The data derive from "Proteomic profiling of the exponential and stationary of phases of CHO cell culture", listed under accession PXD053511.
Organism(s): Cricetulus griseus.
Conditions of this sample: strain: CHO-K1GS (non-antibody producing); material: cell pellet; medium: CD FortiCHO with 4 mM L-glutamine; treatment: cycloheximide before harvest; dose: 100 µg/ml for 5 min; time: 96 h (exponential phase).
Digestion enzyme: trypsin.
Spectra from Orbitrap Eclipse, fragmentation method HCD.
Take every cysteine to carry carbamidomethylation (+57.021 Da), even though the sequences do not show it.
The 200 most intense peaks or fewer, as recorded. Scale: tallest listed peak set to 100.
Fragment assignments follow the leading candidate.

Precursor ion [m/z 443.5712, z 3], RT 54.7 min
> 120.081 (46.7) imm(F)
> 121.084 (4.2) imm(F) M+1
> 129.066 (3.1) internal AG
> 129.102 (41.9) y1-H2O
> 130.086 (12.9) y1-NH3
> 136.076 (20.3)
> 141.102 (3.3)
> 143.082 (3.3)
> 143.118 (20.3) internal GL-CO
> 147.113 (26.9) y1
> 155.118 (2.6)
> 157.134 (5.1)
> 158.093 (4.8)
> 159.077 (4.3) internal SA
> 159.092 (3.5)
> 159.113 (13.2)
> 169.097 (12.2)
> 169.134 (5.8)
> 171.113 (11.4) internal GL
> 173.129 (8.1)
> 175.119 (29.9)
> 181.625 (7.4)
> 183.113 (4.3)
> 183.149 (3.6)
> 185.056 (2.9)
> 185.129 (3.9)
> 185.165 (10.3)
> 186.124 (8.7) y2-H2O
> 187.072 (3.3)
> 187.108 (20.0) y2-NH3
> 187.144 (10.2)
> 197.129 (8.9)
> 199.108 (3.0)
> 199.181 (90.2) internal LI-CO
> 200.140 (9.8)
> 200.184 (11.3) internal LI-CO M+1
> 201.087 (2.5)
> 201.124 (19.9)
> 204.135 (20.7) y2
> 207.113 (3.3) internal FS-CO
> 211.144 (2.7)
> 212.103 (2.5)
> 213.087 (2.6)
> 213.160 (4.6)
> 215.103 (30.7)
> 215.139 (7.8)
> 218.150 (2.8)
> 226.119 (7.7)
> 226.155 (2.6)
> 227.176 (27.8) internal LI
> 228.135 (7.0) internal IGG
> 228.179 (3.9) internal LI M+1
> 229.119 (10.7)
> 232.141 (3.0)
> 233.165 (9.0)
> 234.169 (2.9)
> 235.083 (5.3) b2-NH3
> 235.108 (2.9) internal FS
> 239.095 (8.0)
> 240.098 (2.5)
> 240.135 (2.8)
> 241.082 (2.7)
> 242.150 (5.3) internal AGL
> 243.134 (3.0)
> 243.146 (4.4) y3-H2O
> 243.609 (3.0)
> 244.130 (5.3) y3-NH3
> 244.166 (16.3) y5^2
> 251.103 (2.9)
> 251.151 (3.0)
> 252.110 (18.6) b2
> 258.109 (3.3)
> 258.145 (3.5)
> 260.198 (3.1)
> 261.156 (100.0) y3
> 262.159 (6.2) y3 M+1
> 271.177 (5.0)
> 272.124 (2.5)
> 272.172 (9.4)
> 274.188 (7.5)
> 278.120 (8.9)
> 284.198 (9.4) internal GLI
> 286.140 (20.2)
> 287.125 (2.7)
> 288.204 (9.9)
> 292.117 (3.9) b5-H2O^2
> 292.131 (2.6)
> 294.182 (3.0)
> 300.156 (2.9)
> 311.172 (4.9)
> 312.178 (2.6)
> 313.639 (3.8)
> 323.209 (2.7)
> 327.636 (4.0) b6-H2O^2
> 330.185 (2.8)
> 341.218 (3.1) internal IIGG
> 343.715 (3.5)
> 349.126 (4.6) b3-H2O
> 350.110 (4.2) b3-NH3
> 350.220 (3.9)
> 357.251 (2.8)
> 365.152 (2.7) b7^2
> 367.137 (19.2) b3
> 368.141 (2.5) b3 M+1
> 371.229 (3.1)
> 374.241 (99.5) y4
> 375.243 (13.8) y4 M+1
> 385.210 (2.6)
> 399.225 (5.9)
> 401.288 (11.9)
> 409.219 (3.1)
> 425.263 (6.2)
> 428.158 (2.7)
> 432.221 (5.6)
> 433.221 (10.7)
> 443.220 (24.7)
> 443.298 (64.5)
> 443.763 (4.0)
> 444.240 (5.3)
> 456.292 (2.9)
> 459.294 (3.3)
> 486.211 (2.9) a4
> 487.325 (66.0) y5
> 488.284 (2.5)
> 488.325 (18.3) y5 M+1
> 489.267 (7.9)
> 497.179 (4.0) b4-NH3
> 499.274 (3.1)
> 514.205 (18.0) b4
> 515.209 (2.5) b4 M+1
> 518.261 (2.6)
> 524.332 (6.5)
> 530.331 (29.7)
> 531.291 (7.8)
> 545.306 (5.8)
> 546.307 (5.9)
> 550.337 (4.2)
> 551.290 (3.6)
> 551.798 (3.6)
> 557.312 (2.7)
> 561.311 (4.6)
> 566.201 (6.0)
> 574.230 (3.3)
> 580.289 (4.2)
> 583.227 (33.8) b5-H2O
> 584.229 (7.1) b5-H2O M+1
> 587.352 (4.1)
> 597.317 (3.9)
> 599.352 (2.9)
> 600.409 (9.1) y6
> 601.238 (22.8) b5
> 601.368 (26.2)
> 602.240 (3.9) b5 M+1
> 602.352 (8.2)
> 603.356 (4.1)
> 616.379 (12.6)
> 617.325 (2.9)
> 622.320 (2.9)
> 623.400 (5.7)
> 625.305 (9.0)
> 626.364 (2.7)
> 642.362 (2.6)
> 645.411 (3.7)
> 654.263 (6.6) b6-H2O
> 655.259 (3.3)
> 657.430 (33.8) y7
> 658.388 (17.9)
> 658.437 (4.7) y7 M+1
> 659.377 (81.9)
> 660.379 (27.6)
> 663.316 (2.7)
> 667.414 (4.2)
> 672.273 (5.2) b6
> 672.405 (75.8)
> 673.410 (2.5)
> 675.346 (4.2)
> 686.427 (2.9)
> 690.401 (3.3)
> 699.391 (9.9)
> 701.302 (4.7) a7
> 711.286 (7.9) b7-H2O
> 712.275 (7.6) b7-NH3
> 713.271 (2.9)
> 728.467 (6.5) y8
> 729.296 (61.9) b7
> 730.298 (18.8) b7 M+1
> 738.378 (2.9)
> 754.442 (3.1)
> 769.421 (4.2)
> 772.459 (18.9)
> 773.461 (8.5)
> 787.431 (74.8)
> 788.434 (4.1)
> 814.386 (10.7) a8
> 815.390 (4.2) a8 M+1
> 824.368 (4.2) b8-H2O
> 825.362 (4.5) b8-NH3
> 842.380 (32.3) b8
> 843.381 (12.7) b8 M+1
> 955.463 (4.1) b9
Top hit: NHDFSAGLIIGGK
Confidence in the match: high
Mods: none; Matched intensity: 49%; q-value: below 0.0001; Measured neutral mass: 1327.692 Da; Residues the ladder does not order: N1-H2
Probably co-isolated: VDAAELLR (2+, m/z 443.75): 175.119 = y1; 215.103 = b2; 286.140 = b3; 288.204 = y2; 401.288 = y3; 530.331 = y4; 601.368 = y5; 672.405 = y6; 787.431 = y7